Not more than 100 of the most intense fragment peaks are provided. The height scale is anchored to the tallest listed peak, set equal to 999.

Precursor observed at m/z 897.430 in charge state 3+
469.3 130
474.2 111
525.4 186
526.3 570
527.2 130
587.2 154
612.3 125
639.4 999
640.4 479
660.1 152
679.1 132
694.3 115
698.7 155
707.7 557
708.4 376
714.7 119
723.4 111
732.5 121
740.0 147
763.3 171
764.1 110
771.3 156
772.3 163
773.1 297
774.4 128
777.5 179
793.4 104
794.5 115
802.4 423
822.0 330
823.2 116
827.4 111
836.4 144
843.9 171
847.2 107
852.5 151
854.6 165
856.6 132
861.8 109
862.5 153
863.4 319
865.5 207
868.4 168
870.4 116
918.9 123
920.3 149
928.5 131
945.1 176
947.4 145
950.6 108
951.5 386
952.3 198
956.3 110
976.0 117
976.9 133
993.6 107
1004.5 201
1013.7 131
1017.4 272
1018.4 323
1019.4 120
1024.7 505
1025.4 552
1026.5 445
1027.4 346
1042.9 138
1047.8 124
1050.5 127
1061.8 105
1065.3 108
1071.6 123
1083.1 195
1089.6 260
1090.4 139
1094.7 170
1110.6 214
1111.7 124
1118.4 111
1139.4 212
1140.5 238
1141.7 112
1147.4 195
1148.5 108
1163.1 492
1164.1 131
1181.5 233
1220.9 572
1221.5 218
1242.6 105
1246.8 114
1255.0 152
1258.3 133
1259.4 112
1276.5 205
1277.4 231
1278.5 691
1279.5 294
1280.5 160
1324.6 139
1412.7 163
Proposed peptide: SYDFEFMQVEK(+8.01)PYESYIGANVR(+10.01)
Confidence in the match: 0.90
Other candidates: nothing close
Modified residues: a heavy SILAC label on K11 and a heavy SILAC label on R22
Chemical formula: C110[13C]12H174N22[15N]6O38S
Theoretical neutral mass: 2689.2489 Da
Share of listed intensity explained: 41%
Taxon: Homo sapiens
Fragment matches: y4 469.3 | y5 526.3 | y5 isotope 527.2 | y6 639.4 | y6 isotope 640.4 | y12^2 707.7 | b6-18 771.3 | y7 802.4 | y14^2 822.0 | b7 920.3 | b15^2 945.1 | y16^2 951.5 | y9 1018.4 | y9 isotope 1019.4 | y17^2 1025.4 | b17^2 1083.1 | y18^2 1089.6 | b9 or b19^2 1147.4 | y19^2 1163.1 | y10 1181.5 | y20^2 1220.9 | b10 1276.5 | y11 1278.5 | y11 isotope 1279.5

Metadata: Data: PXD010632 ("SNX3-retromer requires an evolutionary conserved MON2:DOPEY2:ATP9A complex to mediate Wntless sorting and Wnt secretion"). Sample source (organism): Homo sapiens. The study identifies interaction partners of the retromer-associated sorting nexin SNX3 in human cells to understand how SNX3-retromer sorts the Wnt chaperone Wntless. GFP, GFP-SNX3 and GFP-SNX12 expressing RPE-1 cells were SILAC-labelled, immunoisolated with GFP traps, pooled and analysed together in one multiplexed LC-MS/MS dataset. Sample details: strain: RPE-1; material: cell lysate; extract: GFP nanotrap immunoprecipitation; silac channels: GFP (light), GFP-SNX3 (medium), GFP-SNX12 (heavy). Protease used: trypsin. Spectra were acquired by CID fragmentation; the instrument was LTQ Orbitrap Velos. Fragments were measured at unit resolution, so match them within 0.5 m/z.